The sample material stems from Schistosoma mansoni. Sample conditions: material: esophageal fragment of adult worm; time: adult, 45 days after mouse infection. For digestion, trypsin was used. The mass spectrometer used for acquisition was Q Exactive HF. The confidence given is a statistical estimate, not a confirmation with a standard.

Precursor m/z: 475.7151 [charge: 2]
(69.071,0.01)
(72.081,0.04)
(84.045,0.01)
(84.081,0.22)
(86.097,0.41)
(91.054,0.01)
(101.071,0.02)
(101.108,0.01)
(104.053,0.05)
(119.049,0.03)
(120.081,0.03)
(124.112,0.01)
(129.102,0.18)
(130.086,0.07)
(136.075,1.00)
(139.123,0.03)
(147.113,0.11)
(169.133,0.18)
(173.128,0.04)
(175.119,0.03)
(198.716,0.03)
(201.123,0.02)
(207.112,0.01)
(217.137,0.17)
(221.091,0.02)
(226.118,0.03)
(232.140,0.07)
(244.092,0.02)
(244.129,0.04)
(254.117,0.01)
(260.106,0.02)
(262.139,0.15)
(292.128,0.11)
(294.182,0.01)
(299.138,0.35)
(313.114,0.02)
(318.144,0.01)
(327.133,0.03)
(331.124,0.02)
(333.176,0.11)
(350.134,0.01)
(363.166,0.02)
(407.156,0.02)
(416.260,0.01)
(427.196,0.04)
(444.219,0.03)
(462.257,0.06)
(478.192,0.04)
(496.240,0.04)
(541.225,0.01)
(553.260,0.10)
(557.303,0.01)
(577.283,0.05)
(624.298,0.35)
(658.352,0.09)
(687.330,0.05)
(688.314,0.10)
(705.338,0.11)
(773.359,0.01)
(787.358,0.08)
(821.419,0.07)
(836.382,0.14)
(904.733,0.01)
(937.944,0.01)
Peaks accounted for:
84.081 → K-NH3 immonium
101.108 → K immonium
129.102 → y1-H2O
130.086 → y1-NH3
136.075 → Y immonium
147.113 → y1
221.091 → internal GY
244.129 → y2-H2O
262.139 → y2
292.128 → internal YAG
299.138 → a2
327.133 → b2
333.176 → y3
350.134 → internal YAD
363.166 → internal AGYA
407.156 → internal GYAD
496.240 → y4
553.260 → y5
624.298 → y6
787.358 → y7
ID: YYAGYADK (very strong)
Molecular formula: C45H59N9O14
Calculated monoisotopic mass: 949.4181 Da
Intensity explained: 58%
Bonds covered: 7 of 7
Order not fixed by the main ion series: none
Apparently also in the isolation window: IMQDSIDK [z=2] - y4 462.257, y5 577.283, y6 705.338, y7 836.382